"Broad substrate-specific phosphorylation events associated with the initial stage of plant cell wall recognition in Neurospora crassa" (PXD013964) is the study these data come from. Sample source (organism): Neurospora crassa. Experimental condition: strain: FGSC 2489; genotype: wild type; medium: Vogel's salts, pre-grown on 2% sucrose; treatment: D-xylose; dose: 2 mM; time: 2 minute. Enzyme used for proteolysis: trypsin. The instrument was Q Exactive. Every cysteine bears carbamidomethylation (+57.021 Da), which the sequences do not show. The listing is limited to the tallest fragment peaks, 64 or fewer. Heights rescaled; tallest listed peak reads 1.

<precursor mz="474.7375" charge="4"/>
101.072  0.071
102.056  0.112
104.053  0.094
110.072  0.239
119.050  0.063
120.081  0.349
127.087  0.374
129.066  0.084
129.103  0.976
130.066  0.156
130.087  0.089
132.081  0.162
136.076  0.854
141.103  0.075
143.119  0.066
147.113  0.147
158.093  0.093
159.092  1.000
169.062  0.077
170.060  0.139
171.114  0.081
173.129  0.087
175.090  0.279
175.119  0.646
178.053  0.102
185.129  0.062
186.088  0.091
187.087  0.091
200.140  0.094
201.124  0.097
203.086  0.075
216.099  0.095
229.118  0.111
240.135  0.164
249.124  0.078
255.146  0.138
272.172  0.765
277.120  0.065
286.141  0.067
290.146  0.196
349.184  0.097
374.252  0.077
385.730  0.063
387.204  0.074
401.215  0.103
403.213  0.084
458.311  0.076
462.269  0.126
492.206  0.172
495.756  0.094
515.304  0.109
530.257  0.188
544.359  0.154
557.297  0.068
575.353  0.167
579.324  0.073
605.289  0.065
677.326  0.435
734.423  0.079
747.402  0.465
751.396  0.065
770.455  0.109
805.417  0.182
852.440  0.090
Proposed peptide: AKVEEYWGQKFEEPR [99%]
Modified residues: none | Share of listed intensity explained: 49% | Backbone bonds with an ion: 9 of 14 | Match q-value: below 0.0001 | From protein: Sulfite reductase [NADPH] subunit beta (cys-4, Q7S8U6) | Taxon: Neurospora crassa | Observed mass: 1894.921 Da | Order not fixed by the main ion series: A1-K2, V3-E5, Y6-W7, G8-Q9
What each peak is: 175.119 y1, 272.172 y2, 401.215 y3, 530.257 y4, 677.326 y5, 805.417 y6, 403.213 y6²⁺, 495.756 y8²⁺, 200.140 b2, 557.297 b5, 158.093 y1-NH3, 255.146 y2-NH3, 141.103 b3-H2O²⁺, 186.088 GQ internal, 201.124 VE-CO internal, 229.118 VE internal, 249.124 FE-CO internal, 277.120 FE internal, 101.072 Imm-Q, 102.056 Imm-E, 120.081 Imm-F, 136.076 Imm-Y, 159.092 Imm-W